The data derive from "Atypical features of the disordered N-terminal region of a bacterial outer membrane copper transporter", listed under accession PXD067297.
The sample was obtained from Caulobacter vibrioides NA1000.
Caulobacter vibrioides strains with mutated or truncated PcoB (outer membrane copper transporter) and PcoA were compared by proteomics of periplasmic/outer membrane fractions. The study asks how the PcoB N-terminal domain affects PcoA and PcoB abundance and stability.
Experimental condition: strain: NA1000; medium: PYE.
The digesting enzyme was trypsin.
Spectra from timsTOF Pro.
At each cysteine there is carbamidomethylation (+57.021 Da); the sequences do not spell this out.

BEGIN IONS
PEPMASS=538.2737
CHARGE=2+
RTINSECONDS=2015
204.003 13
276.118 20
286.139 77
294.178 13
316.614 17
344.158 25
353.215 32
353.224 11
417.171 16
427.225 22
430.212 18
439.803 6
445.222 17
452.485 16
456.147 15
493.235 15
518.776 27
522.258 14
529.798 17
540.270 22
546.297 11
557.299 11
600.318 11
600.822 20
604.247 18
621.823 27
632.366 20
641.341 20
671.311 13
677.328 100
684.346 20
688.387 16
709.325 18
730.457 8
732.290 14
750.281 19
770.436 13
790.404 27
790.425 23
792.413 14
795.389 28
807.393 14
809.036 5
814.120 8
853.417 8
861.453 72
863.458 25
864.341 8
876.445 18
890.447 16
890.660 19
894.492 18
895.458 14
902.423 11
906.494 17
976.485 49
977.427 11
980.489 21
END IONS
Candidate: VDALMEEIR
Estimated confidence: confident, 99%
Calculated monoisotopic mass: 1074.5379 Da; Error: -4.7 ppm; Explained intensity: 28%; Cleavages seen: 5 of 8; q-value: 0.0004; Organism: Caulobacter vibrioides; Precursor neutral mass: 1074.533 Da; Residues whose order the peaks leave open: E6-R9
Annotation:
* 677.328 = y5
* 286.139 = b3
* 861.453 = y7
* 976.485 = y8
* 790.404 = y6
* 546.297 = y4